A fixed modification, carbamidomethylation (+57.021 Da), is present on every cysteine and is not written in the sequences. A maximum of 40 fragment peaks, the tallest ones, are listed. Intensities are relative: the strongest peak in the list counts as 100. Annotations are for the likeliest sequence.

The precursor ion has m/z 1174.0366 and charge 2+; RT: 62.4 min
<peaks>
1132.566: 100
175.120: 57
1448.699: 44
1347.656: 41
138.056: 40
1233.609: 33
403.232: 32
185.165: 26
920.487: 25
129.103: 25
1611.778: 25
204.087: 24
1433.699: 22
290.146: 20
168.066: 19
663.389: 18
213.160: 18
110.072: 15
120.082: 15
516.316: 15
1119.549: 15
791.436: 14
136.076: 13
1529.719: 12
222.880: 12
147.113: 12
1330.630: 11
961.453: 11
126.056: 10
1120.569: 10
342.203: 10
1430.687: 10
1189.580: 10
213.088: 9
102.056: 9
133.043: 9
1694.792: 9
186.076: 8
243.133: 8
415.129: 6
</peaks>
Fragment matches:
ion	m/z
y_1+ +R	175.120
y_2+ +D	290.146
y_3+ +L	403.232
y_4+ +I	516.316
y_5+ +F	663.389
y_6+ +Q	791.436
y_7+ +E	920.487
y_9+ +PD	1132.566
y_10+ +T	1233.609
y_11+ +N	1347.656
y_12+ +T	1448.699
y_13+ +Y	1611.778
b_2+ +VI	213.160
b_3+ +E	342.203
y_11-NH3+	1330.630
y_12-H2O+	1430.687
a_2+	185.165
int(PD)	213.088
int(IE)	243.133
imm(E)	102.056
imm(F)	120.082
imm(C(cam))	133.043
imm(Y)	136.076
ID: VIESCM(+15.99)YTNTPDEQFILDR
Match confidence: firm
PTMs: oxidation on M6
Calculated monoisotopic mass: 2346.0508 Da
Mass error: +3.3 ppm
Explained intensity: 68%
Bond coverage: 14 of 18
Observed mass: 2346.059 Da

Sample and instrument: Species sampled: Homo sapiens. Recorded for this sample: material: liver tissue; method: LC-MS/MS, Q Exactive HF. Dissociation method: HCD.